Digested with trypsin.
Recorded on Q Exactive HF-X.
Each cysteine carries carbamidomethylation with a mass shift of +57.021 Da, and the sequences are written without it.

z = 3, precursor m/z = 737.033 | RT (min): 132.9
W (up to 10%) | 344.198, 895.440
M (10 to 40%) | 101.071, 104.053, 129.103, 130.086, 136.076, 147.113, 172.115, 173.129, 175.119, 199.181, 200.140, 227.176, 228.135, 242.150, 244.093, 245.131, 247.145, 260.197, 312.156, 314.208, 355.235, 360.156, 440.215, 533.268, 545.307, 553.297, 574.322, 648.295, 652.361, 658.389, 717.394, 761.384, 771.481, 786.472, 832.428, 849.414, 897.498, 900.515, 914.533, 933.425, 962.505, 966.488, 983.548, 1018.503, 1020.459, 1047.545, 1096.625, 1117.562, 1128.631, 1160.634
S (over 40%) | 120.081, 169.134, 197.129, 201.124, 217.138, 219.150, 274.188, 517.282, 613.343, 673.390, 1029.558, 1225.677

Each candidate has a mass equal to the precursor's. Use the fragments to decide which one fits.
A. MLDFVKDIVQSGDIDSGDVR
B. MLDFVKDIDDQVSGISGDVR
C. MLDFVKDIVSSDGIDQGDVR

MLDFVKDIVQSGDIDSGDVR, candidate A.

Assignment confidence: 0.99
Explained peaks:
y1	175.119
y2	274.188
y5	533.268
y6	648.295
y7	761.384
y9	933.425
y10	1020.459
b2	245.131
b3	360.156
b7	849.414
b8	962.505
a2	217.138
Imm-Q	101.071
Imm-M	104.053
Imm-F	120.081